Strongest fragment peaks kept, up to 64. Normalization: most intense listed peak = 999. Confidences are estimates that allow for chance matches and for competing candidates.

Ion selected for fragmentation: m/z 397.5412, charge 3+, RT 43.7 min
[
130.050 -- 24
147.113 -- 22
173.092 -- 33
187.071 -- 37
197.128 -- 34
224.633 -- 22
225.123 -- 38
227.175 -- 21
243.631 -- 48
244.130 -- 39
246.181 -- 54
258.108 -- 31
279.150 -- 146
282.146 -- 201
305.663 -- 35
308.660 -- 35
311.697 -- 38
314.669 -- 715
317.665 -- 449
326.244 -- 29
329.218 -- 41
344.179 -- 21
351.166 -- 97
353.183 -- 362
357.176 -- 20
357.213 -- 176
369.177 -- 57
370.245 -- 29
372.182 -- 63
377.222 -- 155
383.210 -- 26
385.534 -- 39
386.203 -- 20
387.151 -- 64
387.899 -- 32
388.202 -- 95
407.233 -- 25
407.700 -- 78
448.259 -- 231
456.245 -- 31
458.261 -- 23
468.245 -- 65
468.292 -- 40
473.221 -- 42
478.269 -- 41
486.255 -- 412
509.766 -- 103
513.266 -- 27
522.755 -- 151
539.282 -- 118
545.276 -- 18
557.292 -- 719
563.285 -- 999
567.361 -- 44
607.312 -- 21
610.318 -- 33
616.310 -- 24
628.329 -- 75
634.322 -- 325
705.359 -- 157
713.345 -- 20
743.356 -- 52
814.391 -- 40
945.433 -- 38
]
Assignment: TAAIEAADAMVK
Assignment confidence: 99%
Mods: none
Bond coverage: 10 of 11
Precursor neutral mass: 1189.602 Da
Order taken from the database: T1-A2
Annotation:
[
130.050 -- 24 = none
147.113 -- 22 = y1
173.092 -- 33 = b2
187.071 -- 37 = int(AD)
197.128 -- 34 = none
224.633 -- 22 = y4^2
225.123 -- 38 = none
227.175 -- 21 = none
243.631 -- 48 = none
244.130 -- 39 = b3
246.181 -- 54 = y2
258.108 -- 31 = int(AAD)
279.150 -- 146 = none
282.146 -- 201 = y5^2
305.663 -- 35 = none
308.660 -- 35 = y6-18^2
311.697 -- 38 = none
314.669 -- 715 = none
317.665 -- 449 = y6^2
326.244 -- 29 = none
329.218 -- 41 = a4
344.179 -- 21 = y7-18^2
351.166 -- 97 = none
353.183 -- 362 = y7^2
357.176 -- 20 = none
357.213 -- 176 = b4
369.177 -- 57 = none
370.245 -- 29 = none
372.182 -- 63 = none
377.222 -- 155 = y3
383.210 -- 26 = none
385.534 -- 39 = none
386.203 -- 20 = none
387.151 -- 64 = int(EAAD)
387.899 -- 32 = none
388.202 -- 95 = none
407.233 -- 25 = none
407.700 -- 78 = none
448.259 -- 231 = y4
456.245 -- 31 = none
458.261 -- 23 = a5
468.245 -- 65 = b5-18
468.292 -- 40 = none
473.221 -- 42 = none
478.269 -- 41 = none
486.255 -- 412 = b5
509.766 -- 103 = y10^2
513.266 -- 27 = none
522.755 -- 151 = none
539.282 -- 118 = b6-18
545.276 -- 18 = none
557.292 -- 719 = b6
563.285 -- 999 = y5
567.361 -- 44 = none
607.312 -- 21 = none
610.318 -- 33 = b7-18
616.310 -- 24 = y6-18
628.329 -- 75 = b7
634.322 -- 325 = y6
705.359 -- 157 = y7
713.345 -- 20 = none
743.356 -- 52 = b8
814.391 -- 40 = b9
945.433 -- 38 = b10
]

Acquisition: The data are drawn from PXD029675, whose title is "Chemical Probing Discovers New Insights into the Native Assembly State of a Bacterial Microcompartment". The sample under study is from Salmonella enterica subsp. enterica serovar Typhimurium str. LT2. Experimental condition: strain: LT2; treatment: DSSO cross-linker. Protein digestion was performed with trypsin. Fragmentation: CID; instrument: Orbitrap Fusion Lumos.